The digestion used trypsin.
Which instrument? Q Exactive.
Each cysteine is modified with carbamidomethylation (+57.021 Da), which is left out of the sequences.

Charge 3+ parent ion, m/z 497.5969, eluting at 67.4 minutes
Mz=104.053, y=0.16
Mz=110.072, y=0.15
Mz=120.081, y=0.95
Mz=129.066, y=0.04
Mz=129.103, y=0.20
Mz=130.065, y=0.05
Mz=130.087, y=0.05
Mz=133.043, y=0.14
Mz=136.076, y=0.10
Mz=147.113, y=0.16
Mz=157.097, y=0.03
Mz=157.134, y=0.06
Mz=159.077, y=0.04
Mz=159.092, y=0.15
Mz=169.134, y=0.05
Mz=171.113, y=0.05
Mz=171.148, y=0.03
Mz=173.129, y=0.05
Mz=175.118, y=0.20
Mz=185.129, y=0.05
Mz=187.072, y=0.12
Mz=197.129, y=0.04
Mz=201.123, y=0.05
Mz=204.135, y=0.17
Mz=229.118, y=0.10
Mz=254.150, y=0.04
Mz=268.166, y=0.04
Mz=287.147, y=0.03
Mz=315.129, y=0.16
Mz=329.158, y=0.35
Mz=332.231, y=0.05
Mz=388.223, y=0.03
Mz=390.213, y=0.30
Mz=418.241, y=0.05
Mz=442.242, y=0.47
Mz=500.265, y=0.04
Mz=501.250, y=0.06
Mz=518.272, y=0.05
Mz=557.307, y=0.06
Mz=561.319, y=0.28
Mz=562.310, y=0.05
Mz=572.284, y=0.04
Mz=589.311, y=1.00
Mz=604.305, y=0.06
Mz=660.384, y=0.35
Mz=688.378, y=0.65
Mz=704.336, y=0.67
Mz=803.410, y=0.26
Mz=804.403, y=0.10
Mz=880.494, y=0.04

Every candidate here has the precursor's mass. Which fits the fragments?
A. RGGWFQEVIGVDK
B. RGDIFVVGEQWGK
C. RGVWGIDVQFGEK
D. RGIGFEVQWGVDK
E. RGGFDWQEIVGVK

B fits best.

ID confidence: 99%
Annotated peaks:
m/z 147.113: y1
m/z 204.135: y2
m/z 390.213: y3
m/z 518.272: y4
m/z 704.336: y6
m/z 803.410: y7
m/z 329.158: b3
m/z 442.242: b4
m/z 589.311: b5
m/z 688.378: b6
m/z 129.103: y1-H2O
m/z 130.087: y1-NH3
m/z 500.265: y4-H2O
m/z 501.250: y4-NH3
m/z 572.284: b5-NH3
m/z 561.319: a5
m/z 660.384: a6
m/z 157.097: int VG
m/z 159.077: int GE-CO
m/z 187.072: int GE
m/z 201.123: int DI-CO
m/z 229.118: int DI
m/z 315.129: int GEQ
m/z 120.081: immonium F
m/z 159.092: immonium W